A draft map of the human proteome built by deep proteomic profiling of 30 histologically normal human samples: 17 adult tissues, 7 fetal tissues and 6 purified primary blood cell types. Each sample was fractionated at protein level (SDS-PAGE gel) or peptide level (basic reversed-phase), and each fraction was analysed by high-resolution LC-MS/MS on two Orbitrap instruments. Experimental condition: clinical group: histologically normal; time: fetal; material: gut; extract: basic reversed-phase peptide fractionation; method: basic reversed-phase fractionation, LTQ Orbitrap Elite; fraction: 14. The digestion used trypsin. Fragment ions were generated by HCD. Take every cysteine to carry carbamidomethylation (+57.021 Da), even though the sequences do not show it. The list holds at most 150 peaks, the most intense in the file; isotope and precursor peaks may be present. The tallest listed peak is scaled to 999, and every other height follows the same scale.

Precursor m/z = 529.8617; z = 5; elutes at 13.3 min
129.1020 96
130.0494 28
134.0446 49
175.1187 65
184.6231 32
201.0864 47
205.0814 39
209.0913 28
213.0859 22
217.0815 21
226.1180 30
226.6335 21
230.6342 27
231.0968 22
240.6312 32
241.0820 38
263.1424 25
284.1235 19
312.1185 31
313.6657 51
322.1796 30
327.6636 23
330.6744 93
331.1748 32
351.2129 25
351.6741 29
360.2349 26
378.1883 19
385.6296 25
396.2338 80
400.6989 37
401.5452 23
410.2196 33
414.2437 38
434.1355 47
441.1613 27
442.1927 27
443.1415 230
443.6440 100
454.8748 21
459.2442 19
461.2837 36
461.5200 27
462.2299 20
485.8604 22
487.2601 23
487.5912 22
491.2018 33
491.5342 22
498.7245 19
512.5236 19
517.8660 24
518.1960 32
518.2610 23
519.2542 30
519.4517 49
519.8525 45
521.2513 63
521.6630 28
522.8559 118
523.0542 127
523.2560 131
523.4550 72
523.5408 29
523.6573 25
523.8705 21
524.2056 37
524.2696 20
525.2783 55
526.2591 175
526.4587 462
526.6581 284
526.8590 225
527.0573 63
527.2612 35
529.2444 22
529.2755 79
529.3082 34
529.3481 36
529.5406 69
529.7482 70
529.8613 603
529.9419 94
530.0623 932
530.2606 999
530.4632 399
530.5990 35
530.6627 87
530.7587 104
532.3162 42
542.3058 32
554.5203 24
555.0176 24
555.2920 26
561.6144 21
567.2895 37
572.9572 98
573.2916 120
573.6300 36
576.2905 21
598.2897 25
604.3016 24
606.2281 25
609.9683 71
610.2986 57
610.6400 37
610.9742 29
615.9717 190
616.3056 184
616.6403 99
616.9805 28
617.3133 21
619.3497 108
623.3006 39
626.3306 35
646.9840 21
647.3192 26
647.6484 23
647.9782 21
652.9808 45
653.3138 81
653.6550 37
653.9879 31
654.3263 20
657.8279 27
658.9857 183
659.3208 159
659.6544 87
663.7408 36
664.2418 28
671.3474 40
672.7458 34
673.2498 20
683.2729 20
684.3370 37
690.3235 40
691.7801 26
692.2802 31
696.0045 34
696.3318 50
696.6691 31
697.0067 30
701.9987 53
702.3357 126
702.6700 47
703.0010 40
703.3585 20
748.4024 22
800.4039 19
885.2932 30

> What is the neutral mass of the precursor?
That works out to 2644.272 Da: (m/z − 1.00728) × 5.

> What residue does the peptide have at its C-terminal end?
Arginine (R).

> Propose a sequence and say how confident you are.
RKEQEEEEQKEREKEAERER
Confidence in the match: near certain, 99%

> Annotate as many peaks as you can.
530.26 precursor^5 2nd isotope, 530.06 precursor^5 isotope, 529.86 precursor^5, 526.46 precursor-NH3^5, 530.46 precursor^5 3rd isotope, 526.66 precursor-NH3^5 isotope, 526.86 precursor-NH3^5 2nd isotope, 615.97 y_14+++, 616.31 y_14+++ isotope, 658.99 y_15+++, 526.26 precursor-H2O^5, 659.32 y_15+++ isotope, 702.34 y_16+++ isotope, 573.29 y_13+++ isotope, 616.64 y_14+++ 2nd isotope, 572.96 y_13+++, 330.67 y_5++, 659.65 y_15+++ 2nd isotope, 396.23 b_3-H2O, 175.12 y_1, 527.06 precursor-NH3^5 3rd isotope, 525.28 b_4-NH3, 702.00 y_16+++, 702.67 y_16+++ 2nd isotope, 671.35 b_5, 703.00 y_16+++ 3rd isotope, 414.24 b_3, 400.70 b_6++, 573.63 y_13+++ 2nd isotope, 542.31 b_4, 331.17 y_5++ isotope, 616.98 y_14+++ 3rd isotope, 230.63 y_3++, 263.14 b_4-NH3++, 401.55 y_9+++, 327.66 b_5-NH3++, 487.26 y_11+++, 487.59 y_11+++ isotope, 459.24 y_7++

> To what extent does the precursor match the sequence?
A theoretical m/z of 529.8633 puts the error at -3.0 ppm.

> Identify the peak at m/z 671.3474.
m/z 671.3474, ion b_5, the first 5 residues (RKEQE), charge 1+.

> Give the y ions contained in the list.
y1, y3, y5, y7, y9, y11, y13, y14, y15 and y16.